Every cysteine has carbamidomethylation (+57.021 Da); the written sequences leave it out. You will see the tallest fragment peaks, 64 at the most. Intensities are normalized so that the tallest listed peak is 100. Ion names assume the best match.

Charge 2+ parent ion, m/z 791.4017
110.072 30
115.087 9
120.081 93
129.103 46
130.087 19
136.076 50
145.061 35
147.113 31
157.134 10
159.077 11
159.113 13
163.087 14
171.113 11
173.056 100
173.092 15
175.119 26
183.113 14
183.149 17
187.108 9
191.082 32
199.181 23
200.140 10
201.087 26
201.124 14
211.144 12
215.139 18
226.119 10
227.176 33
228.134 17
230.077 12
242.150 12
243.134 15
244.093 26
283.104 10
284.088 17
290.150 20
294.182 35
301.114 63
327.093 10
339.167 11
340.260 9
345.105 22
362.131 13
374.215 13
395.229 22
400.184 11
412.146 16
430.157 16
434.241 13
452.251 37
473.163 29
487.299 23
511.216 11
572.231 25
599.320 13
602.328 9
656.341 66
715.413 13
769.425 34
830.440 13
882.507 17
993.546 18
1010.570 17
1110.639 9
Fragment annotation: 147.11 = y1, 294.18 = y2, 395.23 = y3, 452.25 = y4, 599.32 = y5, 656.34 = y6, 769.43 = y7, 882.51 = y8, 1010.57 = y9, 173.06 = b1, 230.08 = b2, 345.11 = b3, 473.16 = b4, 572.23 = b5, 129.10 = y1-H2O, 130.09 = y1-NH3, 434.24 = y4-H2O, 993.55 = y9-NH3, 327.09 = b3-H2O, 145.06 = a1, 159.08 = int(GT), 171.11 = int(IG), 199.18 = int(LI-CO), 200.14 = int(QV-CO), 227.18 = int(LI), 228.13 = int(QV), 242.15 = int(QL), 244.09 = int(DQ), 301.11 = int(GDQ), 400.18 = int(GDQV), 120.08 = imm F
Interpretation: [Carbamyl]-EGDQVQLIGFGTFK
Reliability: high, 90%
Also possible: nothing close
PTMs: carbamylation on the N-terminus | Chemical formula: C71H108N18O23 | Theoretical neutral mass: 1580.7835 Da | Mass error: +3.4 ppm | Cleavages seen: 13 of 13 | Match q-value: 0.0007 | Protein match: DNA-binding protein HU-alpha (hupA, A0A191W6X7) | Organism: Vibrio anguillarum

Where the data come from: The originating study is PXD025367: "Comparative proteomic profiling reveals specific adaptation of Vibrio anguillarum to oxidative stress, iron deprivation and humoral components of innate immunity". Source organism: Vibrio anguillarum. Cultures in LB with 2% salt (LBs20) at 25°C harvested at several OD600 values or grown in M9va with salmon serum; pellet and secretome separated, bead homogenization, TCA precipitation, trypsin digestion, nanoLC-MS/MS on Ultimate 3000 with Q Exactive. Protein digestion was performed with trypsin. Spectra from Q Exactive, fragmentation method HCD.